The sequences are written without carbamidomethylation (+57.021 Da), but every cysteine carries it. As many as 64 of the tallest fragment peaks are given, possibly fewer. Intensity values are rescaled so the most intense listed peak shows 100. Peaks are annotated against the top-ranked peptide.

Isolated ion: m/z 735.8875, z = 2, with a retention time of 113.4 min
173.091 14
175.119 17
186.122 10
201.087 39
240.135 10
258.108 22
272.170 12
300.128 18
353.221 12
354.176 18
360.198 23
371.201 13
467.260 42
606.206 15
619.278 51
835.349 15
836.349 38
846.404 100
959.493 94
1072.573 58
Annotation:
846.404 → y8
959.493 → y9
1072.573 → y10
619.278 → y6
360.198 → y3
300.128 → b4
175.119 → y1
Best hit: GGANVLINLSGDNAR, 99%
Theoretical neutral mass: 1469.7587 Da; Precursor error: +1.2 ppm; Matched intensity: 58%; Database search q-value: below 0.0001; Species: Pseudomonas aeruginosa; Neutral mass: 1469.760 Da

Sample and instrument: This one is from Pseudomonas aeruginosa PAO1. The sample: material: cells; medium: M9 minimal medium; time: 16 h (mid-log phase). Digestion: trypsin. For these measurements the instrument was Q Exactive.